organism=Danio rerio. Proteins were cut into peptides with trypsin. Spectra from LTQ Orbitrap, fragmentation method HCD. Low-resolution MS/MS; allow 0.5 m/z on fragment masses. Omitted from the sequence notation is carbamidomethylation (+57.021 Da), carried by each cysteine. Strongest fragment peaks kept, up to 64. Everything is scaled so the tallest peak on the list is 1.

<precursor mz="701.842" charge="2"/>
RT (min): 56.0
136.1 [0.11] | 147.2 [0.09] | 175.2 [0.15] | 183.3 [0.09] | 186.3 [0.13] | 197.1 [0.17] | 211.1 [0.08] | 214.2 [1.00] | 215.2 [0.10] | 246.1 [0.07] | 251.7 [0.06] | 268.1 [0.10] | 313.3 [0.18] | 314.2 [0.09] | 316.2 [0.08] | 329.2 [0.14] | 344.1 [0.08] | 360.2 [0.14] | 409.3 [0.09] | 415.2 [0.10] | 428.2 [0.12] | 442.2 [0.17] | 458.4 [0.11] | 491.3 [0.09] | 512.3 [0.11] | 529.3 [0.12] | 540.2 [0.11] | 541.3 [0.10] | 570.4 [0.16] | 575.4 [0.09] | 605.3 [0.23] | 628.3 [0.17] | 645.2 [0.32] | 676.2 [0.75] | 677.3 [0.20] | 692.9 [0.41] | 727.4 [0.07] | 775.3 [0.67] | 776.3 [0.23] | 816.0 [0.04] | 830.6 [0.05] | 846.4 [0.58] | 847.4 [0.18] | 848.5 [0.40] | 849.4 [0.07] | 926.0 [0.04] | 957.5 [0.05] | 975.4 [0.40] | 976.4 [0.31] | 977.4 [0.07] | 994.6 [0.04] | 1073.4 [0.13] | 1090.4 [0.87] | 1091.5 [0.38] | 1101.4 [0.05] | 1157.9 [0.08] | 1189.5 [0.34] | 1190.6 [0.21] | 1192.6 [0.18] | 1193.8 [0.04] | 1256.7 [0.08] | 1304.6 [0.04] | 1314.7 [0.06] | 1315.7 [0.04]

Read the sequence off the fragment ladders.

The precursor ion at m/z 701.842 carries charge 2+, so its neutral mass is 1401.669 Da.

y ladder, read from the C-terminal end, beginning with water plus a proton (19.018):
y1 175.2: +156.2 = R
y3 360.2: +185.0 = a gap that may be A + N, or G + K/Q (this step gives no order)
y4 491.3: +131.1 = M
y5 605.3: +114.0 = N
y6 676.2: +70.9 = A
y7 775.3: +99.1 = V
y8 846.4: +71.1 = A
y9 975.4: +129.0 = E
y10 1090.4: +115.0 = D
y11 1189.5: +99.1 = V
From the final y ion to the whole peptide (MH+): 213.2 = a gap that may be G + R, or N + V (this step gives no order)

Take a proton (1.007) as the start and read the b series from the N-terminus:
b2 214.2: +213.2 = a gap that may be G + R, or N + V (this step gives no order)
b3 313.3: +99.1 = V
b4 428.2: +114.9 = D
b6 628.3: +200.1 = a gap that may be A + E, or L/I + S, or T + V (this step gives no order)
b7 727.4: +99.1 = V

These singly charged ions give only part of the sequence: [213.2]VDEAVANM[185.0]R.

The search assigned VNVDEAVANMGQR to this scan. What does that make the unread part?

213.2 Da is VN, whose residues add up to 213.111.
185.0 Da is GQ, whose residues add up to 185.080.
Its calculated mass is 1401.667 Da, and the precursor gives 1401.669.

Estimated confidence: very strong
Matched peaks:
175.2 → y1+
360.2 → y3+
491.3 → y4+
605.3 → y5+
676.2 → y6+
775.3 → y7+
846.4 → y8+
975.4 → y9+
1090.4 → y10+
1189.5 → y11+
214.2 → b2+
313.3 → b3+
428.2 → b4+
628.3 → b6+
727.4 → b7+
957.5 → y9-H2O+
1073.4 → y10-NH3+
197.1 → b2-NH3+
540.2 → b5-NH3+
529.3 → a5+
692.9 → prec-H2O++
677.3 → y6+ M+1
776.3 → y7+ M+1
847.4 → y8+ M+1
976.4 → y9+ M+1
1091.5 → y10+ M+1
1190.6 → y11+ M+1